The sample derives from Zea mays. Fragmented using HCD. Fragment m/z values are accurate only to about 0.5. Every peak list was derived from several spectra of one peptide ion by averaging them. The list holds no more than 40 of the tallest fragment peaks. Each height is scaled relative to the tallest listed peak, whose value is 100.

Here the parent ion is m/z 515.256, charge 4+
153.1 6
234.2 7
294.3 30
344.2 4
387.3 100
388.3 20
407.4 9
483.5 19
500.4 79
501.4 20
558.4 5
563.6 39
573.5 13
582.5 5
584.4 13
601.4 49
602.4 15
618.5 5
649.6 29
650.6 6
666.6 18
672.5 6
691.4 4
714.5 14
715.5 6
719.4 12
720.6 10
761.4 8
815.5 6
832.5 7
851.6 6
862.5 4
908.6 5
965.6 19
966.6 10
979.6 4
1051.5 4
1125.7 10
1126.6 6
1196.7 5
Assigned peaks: [(294.3, "y2"), (407.4, "y3"), (714.5, "y6"), (851.6, "y7"), (908.6, "y8"), (965.6, "y9"), (483.5, "y9++"), (1125.7, "y10"), (563.6, "y10++"), (1196.7, "y11"), (649.6, "y12++"), (387.3, "b3"), (500.4, "b4"), (761.4, "b6"), (862.5, "b7"), (573.5, "a5"), (584.4, "b5-NH3 or y5-NH3"), (601.4, "y5 or b5"), (388.3, "b3 isotope"), (501.4, "b4 isotope"), (715.5, "y6 isotope"), (966.6, "y9 isotope"), (1126.6, "y10 isotope")]
Candidate: RTEITC(+57.02)TAC(+57.02)GGHLGHIFK
Match confidence: confident
Matched intensity: 81%
Backbone bonds with an ion: 11 of 17
Residues whose order the peaks leave open: R1-E3, T5-C6, L13-H15, F17-K18